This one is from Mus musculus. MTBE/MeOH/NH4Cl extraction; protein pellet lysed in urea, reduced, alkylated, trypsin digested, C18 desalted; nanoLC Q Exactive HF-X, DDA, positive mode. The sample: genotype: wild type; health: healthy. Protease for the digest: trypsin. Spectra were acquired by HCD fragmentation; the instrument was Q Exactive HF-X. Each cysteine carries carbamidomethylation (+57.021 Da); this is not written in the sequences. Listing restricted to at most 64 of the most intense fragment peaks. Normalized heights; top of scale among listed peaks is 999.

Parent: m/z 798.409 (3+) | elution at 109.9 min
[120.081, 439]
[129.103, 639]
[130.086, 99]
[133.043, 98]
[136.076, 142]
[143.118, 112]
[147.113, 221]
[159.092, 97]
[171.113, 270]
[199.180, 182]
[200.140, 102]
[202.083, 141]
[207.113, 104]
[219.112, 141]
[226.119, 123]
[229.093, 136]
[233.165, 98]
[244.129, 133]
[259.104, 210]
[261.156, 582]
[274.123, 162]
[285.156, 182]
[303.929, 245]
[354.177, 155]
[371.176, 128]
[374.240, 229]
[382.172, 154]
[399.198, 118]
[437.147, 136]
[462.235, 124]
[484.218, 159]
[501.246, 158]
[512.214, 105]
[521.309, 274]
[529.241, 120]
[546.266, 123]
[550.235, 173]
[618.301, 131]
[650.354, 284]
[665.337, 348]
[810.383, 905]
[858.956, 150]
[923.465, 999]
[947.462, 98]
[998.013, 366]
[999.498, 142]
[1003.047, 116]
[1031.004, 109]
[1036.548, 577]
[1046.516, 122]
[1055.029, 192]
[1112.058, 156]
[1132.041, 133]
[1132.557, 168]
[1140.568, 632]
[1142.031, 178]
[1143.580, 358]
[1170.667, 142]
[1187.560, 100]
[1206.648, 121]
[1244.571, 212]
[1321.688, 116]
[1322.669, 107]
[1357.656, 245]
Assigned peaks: y1 +K at 147.113 | y2 +N at 261.156 | y3 +I at 374.240 | y4 +F at 521.309 | y5 +E at 650.354 | y6 +C at 810.383 | y7 +L at 923.465 | y7++ at 462.235 | y8 +I at 1036.548 | y10 +GI at 1206.648 | y11 +D at 1321.688 | y15++ at 858.956 | y17++ +FM at 998.013 | y18++ +N at 1055.029 | y19++ +N at 1112.058 | y20++ +G at 1140.568 | b2 +IG at 171.113 | b3 +N at 285.156 | b4 +N at 399.198 | b5 +F at 546.266 | b11 at 1187.560 | b12 +G at 1244.571 | b13 +I at 1357.656 | y1-H2O at 129.103 | y1-NH3 at 130.086 | y2-NH3 at 244.129 | y18-NH3++ at 1046.516 | y20-NH3++ at 1132.041 | b4-NH3 at 382.172 | b5-NH3 at 529.241 | a2 at 143.118 | int(NN) at 229.093 | int(LC) at 274.123 | int(CEF) at 437.147 | int(LCEF) at 550.235 | immonium F at 120.081 | immonium C(cam) at 133.043
Ranked matches:
* IGNNFMD(-18.01)GLKDGIILCEFINK 80%